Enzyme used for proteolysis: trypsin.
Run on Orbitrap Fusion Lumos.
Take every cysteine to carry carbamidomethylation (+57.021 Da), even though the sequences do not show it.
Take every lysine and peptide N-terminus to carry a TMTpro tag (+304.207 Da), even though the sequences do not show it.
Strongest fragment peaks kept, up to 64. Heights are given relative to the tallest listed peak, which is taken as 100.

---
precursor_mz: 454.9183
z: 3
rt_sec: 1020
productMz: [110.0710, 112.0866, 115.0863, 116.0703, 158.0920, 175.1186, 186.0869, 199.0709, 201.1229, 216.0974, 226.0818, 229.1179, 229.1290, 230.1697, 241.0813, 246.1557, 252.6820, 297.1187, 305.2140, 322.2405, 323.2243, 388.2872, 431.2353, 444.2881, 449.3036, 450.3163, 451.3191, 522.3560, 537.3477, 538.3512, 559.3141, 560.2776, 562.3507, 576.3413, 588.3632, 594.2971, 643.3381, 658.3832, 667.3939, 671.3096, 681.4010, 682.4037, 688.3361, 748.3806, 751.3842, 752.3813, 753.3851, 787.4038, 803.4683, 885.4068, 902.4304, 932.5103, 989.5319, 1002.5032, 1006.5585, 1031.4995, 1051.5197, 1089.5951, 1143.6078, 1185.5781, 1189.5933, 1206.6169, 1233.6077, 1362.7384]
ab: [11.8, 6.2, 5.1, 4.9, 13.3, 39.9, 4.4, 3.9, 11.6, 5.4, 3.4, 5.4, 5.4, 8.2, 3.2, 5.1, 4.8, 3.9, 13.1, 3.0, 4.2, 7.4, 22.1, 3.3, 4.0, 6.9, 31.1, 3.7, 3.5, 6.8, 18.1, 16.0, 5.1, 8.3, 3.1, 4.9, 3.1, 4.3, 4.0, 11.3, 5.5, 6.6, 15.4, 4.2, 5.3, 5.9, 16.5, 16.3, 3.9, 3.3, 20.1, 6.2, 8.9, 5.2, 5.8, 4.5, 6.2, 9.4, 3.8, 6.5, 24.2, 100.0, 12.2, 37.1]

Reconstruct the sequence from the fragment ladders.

For precursor m/z 454.9183 and charge 3+: neutral mass 1361.733 Da.

Reading from the C-terminal end, the y series starts at water plus a proton (19.018):
y1 175.1186: +156.1008 = R
y2 246.1557: +71.0371 = A
y4 431.2353: +185.0796 = a mass that would fit A + N, or G + Q
y5 560.2776: +129.0423 = E
y6 688.3361: +128.0585 = Q
y7 787.4038: +99.0677 = V
y8 902.4304: +115.0266 = D
Gap between the last y ion and the whole peptide (MH+): 460.31 = R with the terminal +304.21

b series from the N-terminal end, starting value H+ (1.007):
b2 576.3413: +575.3340 = a mass that would fit D + R, after taking off the terminal +304.21
b4 803.4683: +227.1270 = a mass that would fit A + R, or L/I + N, or Q + V
b5 932.5103: +129.0420 = E
b6 989.5319: +57.0216 = G
The gap from the last b ion to the whole peptide (MH+, less water) is 355.20, which corresponds to a gap that this step does not resolve

The complement of y 246.1557 lies 128.06 from b 989.5319: Q

The peptide comes out as RDVQEGQAR, calculated mass 1361.734 Da.

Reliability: near certain, 99%
Peaks accounted for:
175.12 → y1
1362.74 → precursor
431.24 → y4
902.43 → y8
559.31 → b2-NH3
787.40 → y7
560.28 → y5
688.34 → y6
158.09 → y1-NH3
305.21 → intact tag
671.31 → y6-NH3
989.53 → b6
576.34 → b2
932.51 → b5
112.09 → immonium R-NH3
229.13 → y2-NH3
246.16 → y2
658.38 → b3-NH3
803.47 → b4
885.41 → y8-NH3